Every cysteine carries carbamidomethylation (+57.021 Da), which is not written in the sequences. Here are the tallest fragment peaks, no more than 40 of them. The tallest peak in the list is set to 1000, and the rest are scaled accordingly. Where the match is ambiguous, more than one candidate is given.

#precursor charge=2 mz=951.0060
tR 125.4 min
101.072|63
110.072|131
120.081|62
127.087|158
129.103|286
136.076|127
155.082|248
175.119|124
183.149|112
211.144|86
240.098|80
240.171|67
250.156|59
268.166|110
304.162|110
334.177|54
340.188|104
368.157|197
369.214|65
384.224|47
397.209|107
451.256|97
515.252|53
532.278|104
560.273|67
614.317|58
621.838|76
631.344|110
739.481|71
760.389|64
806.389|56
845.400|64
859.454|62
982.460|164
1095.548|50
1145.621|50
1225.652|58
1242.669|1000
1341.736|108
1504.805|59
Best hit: GPLEYVPSAKVEVVEER
Probability: 99%
PTMs: none | Formula: C85H137N21O28 | Bond coverage: 12 of 16 | From protein: Major vault protein (MVP, Q14764) | Protein positions: 361-377 | Measured neutral mass: 1899.997 Da | Stretches of unproven order: G1-P2, S8-K10, V14-E15
Peak labels: 175.119 [y1], 304.162 [y2], 532.278 [y4], 631.344 [y5], 760.389 [y6], 859.454 [y7], 1145.621 [y10], 1242.669 [y11], 621.838 [y11²⁺], 1341.736 [y12], 1504.805 [y13], 155.082 [b2], 268.166 [b3], 397.209 [b4], 560.273 [b5], 515.252 [y4-NH3], 614.317 [y5-NH3], 1225.652 [y11-NH3], 250.156 [b3-H2O], 127.087 [a2], 240.171 [a3], 369.214 [a4], 183.149 [int PL-CO], 211.144 [int PL], 340.188 [int PLE], 384.224 [int PSAK], 136.076 [immonium Y]

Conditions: Sample source (organism): Homo sapiens. The sample: material: peripheral blood mononuclear cells; treatment: untreated control; extract: cytoplasmic proteins; method: LC-MS/MS, Q Exactive. The protein sample was treated with trypsin for digestion. Precursor fragmentation: HCD.